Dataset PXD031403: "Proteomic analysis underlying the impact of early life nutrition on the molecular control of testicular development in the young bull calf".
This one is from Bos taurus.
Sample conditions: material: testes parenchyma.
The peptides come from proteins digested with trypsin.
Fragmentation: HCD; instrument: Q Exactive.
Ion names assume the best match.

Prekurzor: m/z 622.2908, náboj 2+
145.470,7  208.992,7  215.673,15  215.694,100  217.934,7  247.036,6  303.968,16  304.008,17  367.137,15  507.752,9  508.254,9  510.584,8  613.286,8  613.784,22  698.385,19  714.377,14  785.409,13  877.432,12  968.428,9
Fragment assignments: y9 877.432, y10^2 +H 507.752, b3 +DNH 367.137, b10 968.428, y8-CH4SO 714.377, parent-H2O^2 613.286, parent-NH3^2 613.784, y10^2 M+1 508.254
Call: DNHVM[+15.9949]AAGGVEK (confidence 0.90)
Modified residues: oxidation on M5; Chemical formula: C50H82N16O19S; Theoretical neutral mass: 1242.5663 Da; Precursor mass error: +0.6 ppm; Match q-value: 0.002; Observed mass: 1242.567 Da; Residues the ladder does not order: D1-N2, V4-V10, E11-K12